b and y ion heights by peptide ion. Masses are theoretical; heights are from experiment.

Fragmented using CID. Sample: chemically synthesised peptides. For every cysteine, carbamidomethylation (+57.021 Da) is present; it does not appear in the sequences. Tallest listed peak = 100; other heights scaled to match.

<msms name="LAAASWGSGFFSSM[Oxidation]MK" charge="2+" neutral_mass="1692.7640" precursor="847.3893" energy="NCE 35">
<mz_values>256.17 327.20 414.23 425.19 475.71 512.22 599.25 600.31 640.78 657.34 684.29 719.81 744.37 746.32 755.33 790.85 801.39 893.39 948.46 950.41 1037.44 1094.46 1095.53 1182.56 1269.59 1280.54 1367.58 1438.61 1509.65 1547.67</mz_values>
<intensity_values>5 9 9 7 2 26 26 34 7 9 10 10 14 67 22 10 7 12 14 45 53 100 67 17 2 31 41 5 2 3</intensity_values>
<assignment>"b(3)" "b(4)" "b(5)" "y(3)" "y(8)++" "y(4)" "y(5)" "b(6)" "y(11)++" "b(7)" "y(12)++" "y(13)++" "b(8)" "y(6)" "y(14)++" "y(15)++" "b(9)" "y(7)" "b(10)" "y(8)" "y(9)" "y(10)" "b(11)" "b(12)" "b(13)" "y(11)" "y(12)" "y(13)" "y(14)" "b(15)"</assignment>
</msms>

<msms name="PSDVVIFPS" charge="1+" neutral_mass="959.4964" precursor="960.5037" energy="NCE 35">
<mz_values>300.12 399.19 498.26 611.34 758.41 855.46</mz_values>
<intensity_values>3 4 15 25 100 11</intensity_values>
<assignment>"b(3)" "b(4)" "b(5)" "b(6)" "b(7)" "b(8)"</assignment>
</msms>

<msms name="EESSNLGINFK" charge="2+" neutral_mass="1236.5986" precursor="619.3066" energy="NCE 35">
<mz_values>259.09 294.18 408.22 446.75 490.26 521.31 547.20 578.33 660.28 691.41 805.46 830.39 892.49 944.43 979.52 1091.50</mz_values>
<intensity_values>4 12 56 2 9 12 2 100 5 24 12 4 7 2 20 2</intensity_values>
<assignment>"b(2)" "y(2)" "y(3)" "y(8)++" "y(9)++" "y(4)" "b(5)" "y(5)" "b(6)" "y(6)" "y(7)" "b(8)" "y(8)" "b(9)" "y(9)" "b(10)"</assignment>
</msms>

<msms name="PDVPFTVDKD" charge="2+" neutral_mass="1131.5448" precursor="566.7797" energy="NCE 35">
<mz_values>213.09 262.14 312.16 377.17 409.21 411.21 460.74 476.24 500.26 518.25 556.28 577.28 657.32 724.35 756.39 821.40 871.42 920.47 999.51 1035.50</mz_values>
<intensity_values>31 7 26 6 2 3 5 4 9 3 3 4 4 6 5 100 21 17 1 5</intensity_values>
<assignment>"b(2)" "y(2)" "b(3)" "y(3)" "b(4)" "y(7)++" "y(8)++" "y(4)" "b(9)++" "y(9)++" "b(5)" "y(5)" "b(6)" "y(6)" "b(7)" "y(7)" "b(8)" "y(8)" "b(9)" "y(9)"</assignment>
</msms>

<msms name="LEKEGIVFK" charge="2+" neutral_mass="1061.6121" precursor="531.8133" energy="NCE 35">
<mz_values>243.13 294.18 371.23 393.25 410.75 458.76 475.27 500.27 506.33 557.29 563.36 670.38 692.40 769.45 820.49 916.51 949.54</mz_values>
<intensity_values>19 18 6 14 100 1 29 44 4 2 33 8 67 15 77 12 7</intensity_values>
<assignment>"b(2)" "y(2)" "b(3)" "y(3)" "y(7)++" "b(8)++" "y(8)++" "b(4)" "y(4)" "b(5)" "y(5)" "b(6)" "y(6)" "b(7)" "y(7)" "b(8)" "y(8)"</assignment>
</msms>

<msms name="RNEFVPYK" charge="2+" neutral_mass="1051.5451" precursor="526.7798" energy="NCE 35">
<mz_values>310.18 323.67 372.20 400.19 407.23 506.30 547.26 646.33 653.37 743.38 896.45 906.45</mz_values>
<intensity_values>7 1 3 6 60 2 9 100 4 2 2 28</intensity_values>
<assignment>"y(2)" "b(5)++" "b(6)++" "b(3)" "y(3)" "y(4)" "b(4)" "b(5)" "y(5)" "b(6)" "y(7)" "b(7)"</assignment>
</msms>

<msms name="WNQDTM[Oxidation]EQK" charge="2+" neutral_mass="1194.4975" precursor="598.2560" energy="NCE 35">
<mz_values>275.17 301.13 404.21 429.19 448.19 505.22 544.22 551.25 652.30 767.32 792.30 895.38 921.34 1009.43 1049.40</mz_values>
<intensity_values>11 29 18 14 25 11 18 21 32 64 4 100 11 25 11</intensity_values>
<assignment>"y(2)" "b(2)" "y(3)" "b(3)" "y(7)++" "y(8)++" "b(4)" "y(4)" "y(5)" "y(6)" "b(6)" "y(7)" "b(7)" "y(8)" "b(8)"</assignment>
</msms>

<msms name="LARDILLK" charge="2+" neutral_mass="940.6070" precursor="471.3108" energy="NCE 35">
<mz_values>147.11 185.13 260.20 341.23 373.28 379.25 414.77 456.26 486.36 569.34 601.39 682.42 757.49 795.51</mz_values>
<intensity_values>16 1 20 5 7 2 4 38 28 15 3 76 1 100</intensity_values>
<assignment>"y(1)" "b(2)" "y(2)" "b(3)" "y(3)" "y(6)++" "y(7)++" "b(4)" "y(4)" "b(5)" "y(5)" "b(6)" "y(6)" "b(7)"</assignment>
</msms>

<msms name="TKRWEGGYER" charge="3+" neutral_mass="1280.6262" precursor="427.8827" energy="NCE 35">
<mz_values>175.12 193.63 230.15 234.12 262.63 286.67 291.14 304.16 351.19 355.66 379.70 386.25 408.21 448.70 467.22 489.74 524.25 526.75 554.26 572.33 581.27 590.80 701.37 710.31</mz_values>
<intensity_values>30 2 4 2 2 9 4 24 26 4 11 11 17 4 52 11 22 100 33 4 74 37 4 4</intensity_values>
<assignment>"y(1)" "b(3)++" "b(2)" "y(3)++" "y(4)++" "b(4)++" "y(5)++" "y(2)" "b(5)++" "y(6)++" "b(6)++" "b(3)" "b(7)++" "y(7)++" "y(3)" "b(8)++" "y(4)" "y(8)++" "b(9)++" "b(4)" "y(5)" "y(9)++" "b(5)" "y(6)"</assignment>
</msms>

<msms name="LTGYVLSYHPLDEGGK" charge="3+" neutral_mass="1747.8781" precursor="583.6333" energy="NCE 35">
<mz_values>215.14 358.18 390.20 435.22 508.25 517.77 534.29 551.76 566.30 608.30 647.38 657.84 680.35 715.36 739.37 767.88 773.38 801.89 818.40 852.42</mz_values>
<intensity_values>5 1 3 2 6 3 4 8 13 11 2 21 1 5 6 100 1 2 21 1</intensity_values>
<assignment>"b(2)" "y(7)++" "y(4)" "b(4)" "y(9)++" "b(9)++" "b(5)" "y(10)++" "b(10)++" "y(11)++" "b(6)" "y(12)++" "b(12)++" "y(7)" "y(13)++" "y(14)++" "b(14)++" "b(15)++" "y(15)++" "y(8)"</assignment>
</msms>

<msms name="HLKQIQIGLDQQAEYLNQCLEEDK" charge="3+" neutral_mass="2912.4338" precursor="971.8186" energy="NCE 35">
<mz_values>374.73 379.25 391.18 431.27 459.78 507.30 516.32 518.22 520.22 573.84 574.77 620.39 633.31 637.86 656.30 701.89 720.82 737.41 748.45 756.34 793.34 801.93 820.37 861.53 883.47 884.40 918.55 921.40 940.01 941.91 997.03 998.45 1026.96 1031.64 1035.44 1061.06 1083.50 1141.07 1146.66 1147.53 1148.53 1197.62 1204.08 1262.14 1268.11 1274.72 1311.59 1326.66 1332.15 1384.17 1388.69 1402.78 1440.63 1473.82 1511.67 1602.86 1639.73 1767.79 1882.81</mz_values>
<intensity_values>2 2 5 4 2 4 3 2 13 9 5 8 9 5 19 18 7 28 13 6 35 40 5 21 48 20 12 18 100 17 24 7 7 12 60 13 9 9 16 15 50 23 5 12 5 6 40 20 10 14 3 3 22 2 20 3 2 5 1</intensity_values>
<assignment>"b(6)++" "b(3)" "y(3)" "b(7)++" "b(8)++" "b(4)" "b(9)++" "y(8)++" "y(4)" "b(10)++" "y(9)++" "b(5)" "y(5)" "b(11)++" "y(10)++" "b(12)++" "y(11)++" "b(13)++" "b(6)" "y(12)++" "y(6)" "b(14)++" "y(13)++" "b(7)" "b(15)++" "y(14)++" "b(8)" "y(7)" "b(16)++" "y(15)++" "b(17)++" "y(16)++" "y(17)++" "b(9)" "y(8)" "b(18)++" "y(18)++" "b(19)++" "b(10)" "y(19)++" "y(9)" "b(20)++" "y(20)++" "b(21)++" "y(21)++" "b(11)" "y(10)" "b(22)++" "y(22)++" "b(23)++" "y(23)++" "b(12)" "y(11)" "b(13)" "y(12)" "b(14)" "y(13)" "y(14)" "y(15)"</assignment>
</msms>

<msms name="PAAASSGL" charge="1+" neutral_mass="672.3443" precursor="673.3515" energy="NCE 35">
<mz_values>240.13 276.16 311.17 363.19 398.20 434.22 485.24 505.26 542.26 576.30</mz_values>
<intensity_values>62 11 97 21 100 42 58 65 52 11</intensity_values>
<assignment>"b(3)" "y(3)" "b(4)" "y(4)" "b(5)" "y(5)" "b(6)" "y(6)" "b(7)" "y(7)"</assignment>
</msms>

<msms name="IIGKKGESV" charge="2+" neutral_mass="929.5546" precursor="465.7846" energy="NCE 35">
<mz_values>205.12 227.18 352.70 407.25 409.24 519.28 647.37 704.39 726.45 817.48</mz_values>
<intensity_values>3 13 15 2 40 6 2 100 4 4</intensity_values>
<assignment>"y(2)" "b(2)" "y(7)++" "b(8)++" "y(8)++" "y(5)" "y(6)" "y(7)" "b(7)" "y(8)"</assignment>
</msms>

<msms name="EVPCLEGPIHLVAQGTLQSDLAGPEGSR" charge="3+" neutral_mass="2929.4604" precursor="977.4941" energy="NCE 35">
<mz_values>319.17 448.22 451.22 486.20 494.74 545.27 558.77 566.78 599.29 602.29 615.31 665.83 672.85 673.33 694.34 728.33 758.37 772.40 785.35 786.41 793.89 800.91 843.43 851.44 882.40 899.97 901.44 907.98 968.50 988.47 995.49 1015.52 1025.04 1073.04 1102.08 1116.53 1129.58 1132.55 1165.10 1166.60 1193.61 1223.14 1229.61 1245.63 1303.16 1306.65 1330.66 1335.17 1344.70 1351.68 1378.68 1387.68 1401.22 1415.74 1543.79 1586.78 1685.85 1814.95</mz_values>
<intensity_values>5 3 3 12 3 12 5 3 14 65 5 4 4 28 2 4 9 7 8 20 5 4 7 6 8 5 75 15 33 22 3 18 6 17 7 17 33 4 100 21 37 4 9 3 11 8 5 6 10 20 7 4 4 6 4 2 2 2</intensity_values>
<assignment>"y(3)" "y(4)" "y(9)++" "b(4)" "y(10)++" "y(5)" "y(11)++" "b(10)++" "b(5)" "y(6)" "y(12)++" "y(13)++" "b(12)++" "y(7)" "y(14)++" "b(6)" "y(15)++" "b(14)++" "b(7)" "y(8)" "y(16)++" "b(15)++" "y(17)++" "b(16)++" "b(8)" "y(18)++" "y(9)" "b(17)++" "y(19)++" "y(10)" "b(9)" "b(19)++" "y(20)++" "b(20)++" "y(22)++" "y(11)" "b(21)++" "b(10)" "b(22)++" "y(23)++" "b(23)++" "y(24)++" "y(12)" "b(11)" "y(25)++" "b(25)++" "y(13)" "b(26)++" "b(12)" "y(26)++" "b(27)++" "y(14)" "y(27)++" "b(13)" "b(14)" "y(16)" "y(17)" "b(17)"</assignment>
</msms>